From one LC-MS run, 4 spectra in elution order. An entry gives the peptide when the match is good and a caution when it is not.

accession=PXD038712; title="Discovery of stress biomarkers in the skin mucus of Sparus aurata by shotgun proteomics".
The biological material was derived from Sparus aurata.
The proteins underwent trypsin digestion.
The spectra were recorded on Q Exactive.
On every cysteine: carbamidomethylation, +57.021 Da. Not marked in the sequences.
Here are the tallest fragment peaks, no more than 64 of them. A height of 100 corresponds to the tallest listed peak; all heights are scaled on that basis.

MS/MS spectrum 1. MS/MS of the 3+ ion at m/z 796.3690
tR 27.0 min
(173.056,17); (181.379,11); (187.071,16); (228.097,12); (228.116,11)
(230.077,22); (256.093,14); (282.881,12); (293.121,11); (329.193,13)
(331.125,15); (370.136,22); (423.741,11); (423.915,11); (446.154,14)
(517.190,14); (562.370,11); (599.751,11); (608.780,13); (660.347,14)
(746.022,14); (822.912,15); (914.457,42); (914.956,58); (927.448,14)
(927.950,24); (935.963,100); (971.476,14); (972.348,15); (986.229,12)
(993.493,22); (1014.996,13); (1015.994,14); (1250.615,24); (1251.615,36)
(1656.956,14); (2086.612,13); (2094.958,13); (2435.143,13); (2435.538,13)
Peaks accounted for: 329.193 y3 +PGR; 660.347 y6 +PAY; 822.912 y14^2+; 935.963 y16^2+ +PE; 971.476 y17^2+ +A; 1014.996 y18^2+ +S; 173.056 b2 +DG; 230.077 b3 +G; 446.154 b5 +ES; 517.190 b6 +A; 927.448 y16-NH3^2+; 331.125 internal GGES; 927.950 y16-NH3^2+ iso1
Ranked matches:
1. DGGESAPEGEQQTQR[Deamidated]RPAYPGR (45%)
2. DGGESAPEGEQQTQRR[Deamidated]PAYPGR (35%)
3. something else (20%)

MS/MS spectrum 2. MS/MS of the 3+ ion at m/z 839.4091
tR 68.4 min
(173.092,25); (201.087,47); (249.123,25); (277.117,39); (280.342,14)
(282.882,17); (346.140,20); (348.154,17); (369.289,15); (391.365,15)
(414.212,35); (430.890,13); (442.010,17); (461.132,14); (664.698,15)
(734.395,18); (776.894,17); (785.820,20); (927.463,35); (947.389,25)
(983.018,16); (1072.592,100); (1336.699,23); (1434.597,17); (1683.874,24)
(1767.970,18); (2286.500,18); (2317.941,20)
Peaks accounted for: 734.395 y6; 1072.592 y9 +PIQ; 1336.699 y11 +TY; 927.463 y17^2+; 201.087 b2 +AE; 348.154 b3 +F; 173.092 a2
Ranked matches:
1. AEFESVSSGASQTYPIQCSALRK (90%)

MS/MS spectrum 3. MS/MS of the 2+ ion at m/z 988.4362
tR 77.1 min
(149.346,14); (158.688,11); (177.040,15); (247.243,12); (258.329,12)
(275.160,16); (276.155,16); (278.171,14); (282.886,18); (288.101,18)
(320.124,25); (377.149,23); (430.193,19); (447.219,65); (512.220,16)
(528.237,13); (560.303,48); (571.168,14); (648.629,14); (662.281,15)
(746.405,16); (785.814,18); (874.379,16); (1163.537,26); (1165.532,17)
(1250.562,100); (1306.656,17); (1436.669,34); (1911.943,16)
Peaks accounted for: 276.155 y2 +EK; 447.219 y4 +GN; 560.303 y5 +I; 746.405 y7 +SV; 1163.537 y11; 1250.562 y12 +S; 1436.669 y14 +SV; 377.149 b4; 430.193 y4-NH3
Ranked matches:
1. ASMSYSVSGMDNSVIGNEK (90%)

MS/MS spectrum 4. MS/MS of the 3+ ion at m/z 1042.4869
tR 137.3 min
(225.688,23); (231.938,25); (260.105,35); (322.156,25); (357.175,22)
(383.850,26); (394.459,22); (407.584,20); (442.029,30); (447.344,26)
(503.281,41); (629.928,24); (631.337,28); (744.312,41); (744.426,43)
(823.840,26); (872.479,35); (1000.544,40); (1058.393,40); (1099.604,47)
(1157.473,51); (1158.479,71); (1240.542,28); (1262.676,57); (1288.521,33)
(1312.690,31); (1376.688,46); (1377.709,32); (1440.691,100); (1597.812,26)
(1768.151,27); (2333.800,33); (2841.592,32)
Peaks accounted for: 503.281 y4; 631.337 y5 +Q; 744.426 y6 +L; 872.479 y7 +Q; 1000.544 y8 +Q; 1099.604 y9 +V; 1262.676 y10 +Y; 1058.393 b9-NH3; 1157.473 b10-NH3; 1288.521 b11-NH3; 744.312 b13-NH3^2+; 357.175 internal LQD; 1158.479 b10-NH3 iso1
Ranked matches:
1. QPGMFHFDDVMQAGSSQYVQQLQDLQK (90%)